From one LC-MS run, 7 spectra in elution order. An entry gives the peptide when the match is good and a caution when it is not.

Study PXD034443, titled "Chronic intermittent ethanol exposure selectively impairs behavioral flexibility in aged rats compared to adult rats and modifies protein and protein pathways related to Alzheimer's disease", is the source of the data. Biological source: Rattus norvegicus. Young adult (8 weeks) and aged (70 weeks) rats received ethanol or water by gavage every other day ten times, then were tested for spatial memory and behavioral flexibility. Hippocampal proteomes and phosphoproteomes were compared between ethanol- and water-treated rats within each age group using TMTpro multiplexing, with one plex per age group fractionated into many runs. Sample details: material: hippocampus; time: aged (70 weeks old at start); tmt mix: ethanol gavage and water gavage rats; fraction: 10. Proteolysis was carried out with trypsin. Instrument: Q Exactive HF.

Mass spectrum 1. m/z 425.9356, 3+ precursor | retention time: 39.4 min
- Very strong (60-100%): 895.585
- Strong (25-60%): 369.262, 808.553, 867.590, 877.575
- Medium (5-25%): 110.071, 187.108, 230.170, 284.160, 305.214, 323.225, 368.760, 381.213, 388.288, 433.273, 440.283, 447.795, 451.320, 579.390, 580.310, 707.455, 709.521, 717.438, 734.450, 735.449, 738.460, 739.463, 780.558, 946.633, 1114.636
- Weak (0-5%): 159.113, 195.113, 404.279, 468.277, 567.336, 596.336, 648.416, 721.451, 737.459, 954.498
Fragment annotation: {"187.108": "y2 +S(-h2o)V", "284.160": "y3 +P", "381.213": "y4 +P", "369.262": "b1²⁺ +(tmtpro)-K(tmtpro)", "808.553": "b2 +A", "895.585": "b3 +S", "877.575": "b3-H2O", "709.521": "a1", "780.558": "a2", "867.590": "a3", "195.113": "int(PP)", "305.214": "tag ion"}
Suggested sequence: (tmtpro)-K(tmtpro)ASPPS(-h2o)V (0.85)

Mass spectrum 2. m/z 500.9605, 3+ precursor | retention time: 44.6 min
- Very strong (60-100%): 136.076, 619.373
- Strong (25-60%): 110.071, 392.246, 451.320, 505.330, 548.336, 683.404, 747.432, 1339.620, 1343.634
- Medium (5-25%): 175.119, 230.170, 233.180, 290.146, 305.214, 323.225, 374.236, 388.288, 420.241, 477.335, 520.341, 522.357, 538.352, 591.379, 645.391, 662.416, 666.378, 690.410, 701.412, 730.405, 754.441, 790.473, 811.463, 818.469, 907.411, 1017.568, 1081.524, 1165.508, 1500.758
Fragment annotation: {"451.320": "y1 +K(tmtpro)", "520.341": "y2 +S(-h2o)", "683.404": "y3 +Y", "754.441": "y4 +A", "811.463": "y5 +G", "392.246": "b1 +(tmtpro)-S", "505.330": "b2 +L", "619.373": "b3 +N", "690.410": "b4 +A", "747.432": "b5 +G", "818.469": "b6 +A", "666.378": "y3-NH3", "730.405": "b5-NH3", "477.335": "a2", "591.379": "a3", "662.416": "a4", "790.473": "a6", "136.076": "imm(Y)", "305.214": "tag ion"}
Suggested sequence: (tmtpro)-SLNAGAYS(-h2o)K(tmtpro) (0.80)

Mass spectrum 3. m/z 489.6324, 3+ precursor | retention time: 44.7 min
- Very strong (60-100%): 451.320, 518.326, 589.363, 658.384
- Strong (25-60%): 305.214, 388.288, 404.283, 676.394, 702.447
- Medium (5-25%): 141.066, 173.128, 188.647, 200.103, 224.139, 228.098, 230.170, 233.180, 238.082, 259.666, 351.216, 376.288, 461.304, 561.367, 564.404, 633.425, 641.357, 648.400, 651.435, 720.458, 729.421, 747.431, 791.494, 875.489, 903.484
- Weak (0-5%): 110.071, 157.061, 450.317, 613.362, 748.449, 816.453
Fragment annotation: {"451.320": "y1 +K(tmtpro)", "564.404": "y2 +L", "651.435": "y3 +S", "720.458": "y4 +S(-h2o)", "791.494": "y5 +A", "404.283": "b1 +(tmtpro)-V", "518.326": "b2 +N", "589.363": "b3 +A", "676.394": "b4 +S", "747.431": "b5 +A", "816.453": "b6 +S(-h2o)", "903.484": "b7 +S", "633.425": "y3-H2O", "702.447": "y4-H2O", "658.384": "b4-H2O", "729.421": "b5-H2O", "376.288": "a1", "561.367": "a3", "648.400": "a4", "875.489": "a7", "141.066": "int(AS(-h2o))", "157.061": "int(S(-h2o)S)", "228.098": "int(SAS(-h2o))", "305.214": "tag ion"}
Suggested sequence: (tmtpro)-VNASAS(-h2o)SLK(tmtpro) (0.55) or (tmtpro)-VNASASS(-h2o)LK(tmtpro) (0.35)

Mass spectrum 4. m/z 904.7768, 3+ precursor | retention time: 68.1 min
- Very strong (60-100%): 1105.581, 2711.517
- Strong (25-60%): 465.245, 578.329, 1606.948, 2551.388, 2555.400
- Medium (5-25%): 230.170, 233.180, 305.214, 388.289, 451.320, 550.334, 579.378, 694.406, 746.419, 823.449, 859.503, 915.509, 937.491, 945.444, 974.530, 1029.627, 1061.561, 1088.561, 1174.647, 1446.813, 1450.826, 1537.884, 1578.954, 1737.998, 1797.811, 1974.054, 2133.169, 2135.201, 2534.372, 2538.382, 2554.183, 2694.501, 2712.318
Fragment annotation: {"451.320": "y1 +K(tmtpro)", "1797.811": "y12", "915.509": "b6", "823.449": "y4-NH3", "2712.318": "prec", "305.214": "tag ion"}
Suggested sequence: (tmtpro)-IEPGVDPDDTYNETPYEK(tmtpro) + a sodium ion in place of a proton (+21.982 Da) (site open) (0.35)

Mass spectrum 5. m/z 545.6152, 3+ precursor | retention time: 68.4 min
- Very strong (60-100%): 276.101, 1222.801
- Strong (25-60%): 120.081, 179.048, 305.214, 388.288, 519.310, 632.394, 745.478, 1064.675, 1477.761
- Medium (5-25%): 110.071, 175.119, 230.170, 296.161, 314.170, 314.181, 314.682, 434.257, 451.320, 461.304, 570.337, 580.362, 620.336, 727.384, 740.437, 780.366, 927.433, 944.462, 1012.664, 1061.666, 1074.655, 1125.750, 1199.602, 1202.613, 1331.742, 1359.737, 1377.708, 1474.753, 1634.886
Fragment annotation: {"179.048": "y1 +C(cam)", "276.101": "y2 +P", "434.257": "b1 +(tmtpro)-E", "620.336": "b2 +W", "780.366": "b3 +C(cam)", "927.433": "b4 +F", "1359.737": "b5 +K(tmtpro)", "1331.742": "a5", "120.081": "imm(F)", "305.214": "tag ion"}
Suggested sequence: (tmtpro)-EWC(cam)FK(tmtpro)PC(cam) (0.99)

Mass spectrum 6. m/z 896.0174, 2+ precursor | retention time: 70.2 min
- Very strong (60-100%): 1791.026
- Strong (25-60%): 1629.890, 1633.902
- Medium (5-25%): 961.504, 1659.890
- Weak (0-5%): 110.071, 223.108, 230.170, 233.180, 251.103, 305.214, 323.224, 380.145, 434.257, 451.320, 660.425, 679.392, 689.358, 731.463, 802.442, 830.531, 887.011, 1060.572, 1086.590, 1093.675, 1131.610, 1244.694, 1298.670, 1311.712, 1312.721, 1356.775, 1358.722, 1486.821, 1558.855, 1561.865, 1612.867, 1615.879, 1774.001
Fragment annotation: no ion series assigned
Suggested sequence: not identified

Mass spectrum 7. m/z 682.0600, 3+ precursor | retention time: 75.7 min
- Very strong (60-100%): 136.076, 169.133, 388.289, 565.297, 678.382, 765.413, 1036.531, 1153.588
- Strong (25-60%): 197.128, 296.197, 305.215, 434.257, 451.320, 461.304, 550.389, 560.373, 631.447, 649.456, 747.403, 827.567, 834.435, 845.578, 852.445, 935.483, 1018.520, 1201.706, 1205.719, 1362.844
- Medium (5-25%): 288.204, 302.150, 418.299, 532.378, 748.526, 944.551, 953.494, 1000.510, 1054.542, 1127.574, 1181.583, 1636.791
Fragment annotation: no ion series assigned
Suggested sequence: none found